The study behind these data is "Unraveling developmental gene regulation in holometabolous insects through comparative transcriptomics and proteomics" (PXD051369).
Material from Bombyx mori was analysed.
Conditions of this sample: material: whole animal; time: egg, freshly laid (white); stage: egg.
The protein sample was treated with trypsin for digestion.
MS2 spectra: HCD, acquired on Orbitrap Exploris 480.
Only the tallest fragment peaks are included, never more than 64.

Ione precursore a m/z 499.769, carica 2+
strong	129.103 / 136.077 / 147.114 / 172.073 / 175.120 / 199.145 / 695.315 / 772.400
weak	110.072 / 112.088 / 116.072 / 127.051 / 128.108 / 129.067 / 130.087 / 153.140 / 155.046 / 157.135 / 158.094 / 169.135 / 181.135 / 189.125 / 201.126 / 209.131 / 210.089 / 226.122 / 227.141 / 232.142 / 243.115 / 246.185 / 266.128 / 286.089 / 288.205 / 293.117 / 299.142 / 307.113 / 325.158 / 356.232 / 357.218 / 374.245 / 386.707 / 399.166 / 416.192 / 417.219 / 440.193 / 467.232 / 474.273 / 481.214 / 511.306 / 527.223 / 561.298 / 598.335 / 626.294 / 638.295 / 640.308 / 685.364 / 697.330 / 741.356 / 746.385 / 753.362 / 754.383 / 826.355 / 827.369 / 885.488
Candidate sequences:
- (+42.01)-ALSSSHQVK, good
PTMs: acetylation on the N-terminus | Monoisotopic mass: 997.5193 Da | Bonds covered: 8 of 8 | Residues whose order the peaks leave open: none
Ion assignments: 110.072 = imm H; 129.103 = y1-H2O; 130.087 = y1-NH3; 147.114 = y1; 199.145 = a2; 209.131 = b2-H2O; 227.141 = b2; 246.185 = y2; 356.232 = y3-H2O; 357.218 = y3-NH3; 374.245 = y3; 386.707 = y7^2+; 399.166 = internal SSSH; 440.193 = internal SSHQ; 511.306 = y4; 598.335 = y5; 685.364 = y6; 753.362 = b7; 754.383 = y7-H2O; 772.400 = y7; 885.488 = y8